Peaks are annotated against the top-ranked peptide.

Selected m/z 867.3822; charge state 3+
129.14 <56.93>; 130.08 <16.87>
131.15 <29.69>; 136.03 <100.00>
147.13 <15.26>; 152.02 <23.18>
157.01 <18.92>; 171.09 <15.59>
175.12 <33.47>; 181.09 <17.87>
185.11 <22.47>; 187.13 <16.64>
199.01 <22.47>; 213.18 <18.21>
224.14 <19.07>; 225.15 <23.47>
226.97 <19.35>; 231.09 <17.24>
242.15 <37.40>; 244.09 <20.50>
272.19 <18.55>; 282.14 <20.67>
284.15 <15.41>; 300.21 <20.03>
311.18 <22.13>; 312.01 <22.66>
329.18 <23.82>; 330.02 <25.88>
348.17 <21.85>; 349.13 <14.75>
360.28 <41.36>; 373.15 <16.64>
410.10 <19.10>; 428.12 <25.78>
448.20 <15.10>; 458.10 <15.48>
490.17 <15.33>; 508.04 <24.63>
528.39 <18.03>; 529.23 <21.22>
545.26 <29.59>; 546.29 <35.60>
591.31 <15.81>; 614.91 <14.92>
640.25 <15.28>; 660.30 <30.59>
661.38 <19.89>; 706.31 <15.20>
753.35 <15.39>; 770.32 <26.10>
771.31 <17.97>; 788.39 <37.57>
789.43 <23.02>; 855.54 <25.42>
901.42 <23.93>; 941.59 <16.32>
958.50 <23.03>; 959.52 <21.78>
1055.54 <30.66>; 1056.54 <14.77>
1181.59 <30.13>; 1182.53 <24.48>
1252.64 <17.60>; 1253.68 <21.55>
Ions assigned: y1 175.12, y3 360.28, y5 546.29, y6 660.30, y7 788.39, y8 901.42, y9 958.50, y10 1055.54, y12++ 640.25, b2 242.15, b3 329.18, b6 706.31, y5-NH3 529.23, y7-H2O 770.32, y12-H3PO4 1181.59, y12-H3PO4++ 591.31, y13-H3PO4 1252.64, b2-H2O 224.14, b2-NH3 225.15, b3-H2O 311.18, y7 M+1 789.43, y12-H3PO4 M+1 1182.53
Putative peptide: LQSTEFSPSGSEAGS(ph)PGLQNGEGQR
Probability: 0.95
Formula: C103H163N32O45P | Calculated monoisotopic mass: 2599.1188 Da | Explained intensity: 38% | Backbone bonds with an ion: 12 of 24 | Precursor neutral mass: 2599.125 Da | Order not fixed by the main ion series: L1-Q2, T4-F6, S7-A13, G14-S15, G21-E22, G23-Q24

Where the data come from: Taxon: Mus musculus. What were the spectra measured on? Orbitrap Fusion Lumos. Low-resolution MS/MS; allow 0.5 m/z on fragment masses.